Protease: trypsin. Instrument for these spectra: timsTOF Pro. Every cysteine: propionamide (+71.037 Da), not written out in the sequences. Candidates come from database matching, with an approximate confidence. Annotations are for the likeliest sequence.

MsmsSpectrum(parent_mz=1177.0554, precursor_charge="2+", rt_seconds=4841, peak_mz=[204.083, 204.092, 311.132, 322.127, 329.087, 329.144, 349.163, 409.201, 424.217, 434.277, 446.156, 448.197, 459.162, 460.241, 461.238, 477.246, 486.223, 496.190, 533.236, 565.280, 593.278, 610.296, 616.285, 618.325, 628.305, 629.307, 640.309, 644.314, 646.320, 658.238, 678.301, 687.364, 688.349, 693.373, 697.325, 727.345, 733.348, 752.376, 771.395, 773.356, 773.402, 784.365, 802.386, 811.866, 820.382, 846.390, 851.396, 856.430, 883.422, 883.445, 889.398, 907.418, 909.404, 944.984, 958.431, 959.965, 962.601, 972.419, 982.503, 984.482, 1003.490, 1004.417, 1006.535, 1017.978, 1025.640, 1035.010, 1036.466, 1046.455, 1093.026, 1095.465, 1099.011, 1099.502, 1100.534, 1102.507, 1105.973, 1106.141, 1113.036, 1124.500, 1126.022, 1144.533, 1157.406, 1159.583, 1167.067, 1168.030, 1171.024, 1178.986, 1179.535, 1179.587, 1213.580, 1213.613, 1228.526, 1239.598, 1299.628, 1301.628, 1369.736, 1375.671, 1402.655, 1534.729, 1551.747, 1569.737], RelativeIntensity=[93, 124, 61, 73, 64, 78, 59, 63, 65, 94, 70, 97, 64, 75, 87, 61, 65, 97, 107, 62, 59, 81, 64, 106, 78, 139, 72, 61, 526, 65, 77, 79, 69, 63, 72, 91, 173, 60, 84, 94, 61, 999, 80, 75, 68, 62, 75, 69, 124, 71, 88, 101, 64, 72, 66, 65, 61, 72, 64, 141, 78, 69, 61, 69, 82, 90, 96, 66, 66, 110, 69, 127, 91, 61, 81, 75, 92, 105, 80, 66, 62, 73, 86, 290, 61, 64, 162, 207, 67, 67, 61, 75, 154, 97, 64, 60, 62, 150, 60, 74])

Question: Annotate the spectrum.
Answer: [(477.25, "y4"), (640.31, "y5"), (727.35, "y6"), (784.37, "y7"), (883.45, "y8"), (984.48, "y9"), (1099.50, "y10"), (1299.63, "y12"), (460.24, "b5"), (646.32, "b6"), (733.35, "b7"), (820.38, "b8"), (907.42, "b9"), (1569.74, "b15"), (628.31, "b6-H2O"), (802.39, "b8-H2O"), (889.40, "b9-H2O"), (1036.47, "b10-H2O"), (1551.75, "b15-H2O"), (618.33, "a6"), (1168.03, "parent-H2O^2+")]

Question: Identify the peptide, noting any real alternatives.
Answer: {"ISTSAWSSSFSLDTVGSYGCVK": 0.99}

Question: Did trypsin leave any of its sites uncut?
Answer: No site was missed.

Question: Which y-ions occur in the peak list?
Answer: y4, y5, y6, y7, y8, y9, y10 and y12.

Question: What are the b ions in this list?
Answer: b5, b6, b7, b8, b9 and b15.